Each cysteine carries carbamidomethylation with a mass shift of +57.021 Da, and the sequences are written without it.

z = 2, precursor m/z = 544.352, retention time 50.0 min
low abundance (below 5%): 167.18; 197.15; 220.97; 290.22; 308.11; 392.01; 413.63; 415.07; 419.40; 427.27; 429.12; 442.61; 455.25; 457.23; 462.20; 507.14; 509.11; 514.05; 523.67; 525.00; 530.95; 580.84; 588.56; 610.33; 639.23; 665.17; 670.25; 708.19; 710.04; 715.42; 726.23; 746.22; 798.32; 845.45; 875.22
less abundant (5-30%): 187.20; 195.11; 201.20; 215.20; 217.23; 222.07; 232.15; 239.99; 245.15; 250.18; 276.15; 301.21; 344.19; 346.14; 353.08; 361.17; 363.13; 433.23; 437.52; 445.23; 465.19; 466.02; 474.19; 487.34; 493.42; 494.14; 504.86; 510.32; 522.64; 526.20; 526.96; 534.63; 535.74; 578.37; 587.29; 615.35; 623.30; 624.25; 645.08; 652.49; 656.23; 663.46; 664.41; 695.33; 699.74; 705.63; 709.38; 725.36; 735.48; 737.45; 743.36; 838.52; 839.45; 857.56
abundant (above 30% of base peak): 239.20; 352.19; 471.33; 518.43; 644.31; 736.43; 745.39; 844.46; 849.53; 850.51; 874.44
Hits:
1) THILLFLPK(+6.02), near certain, 99%
Modifications: a heavy SILAC label on K9; Chemical formula: C48[13C]6H88N12O11; Monoisotopic mass: 1086.6897 Da; Bond coverage: 6 of 8; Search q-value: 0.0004; Protein's organism: Mus musculus; Observed mass: 1086.689 Da
Assignments: 250.18: y2, 510.32: y4, 623.30: y5, 736.43: y6, 849.53: y7, 239.20: b2, 352.19: b3, 465.19: b4, 578.37: b5, 725.36: b6, 838.52: b7, 232.15: y2-H2O, 363.13: y3 or b6++, 353.08: b3 isotope, 624.25: y5 isotope, 726.23: b6 isotope, 737.45: y6 isotope, 839.45: b7 isotope, 850.51: y7 isotope

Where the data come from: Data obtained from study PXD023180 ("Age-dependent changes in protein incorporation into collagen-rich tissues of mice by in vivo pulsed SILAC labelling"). The sample derives from Mus musculus. Experimental condition: treatment: pulsed SILAC heavy lysine diet. Digestion was done with trypsin. Dissociation method: CID. Fragment m/z values are accurate only to about 0.5.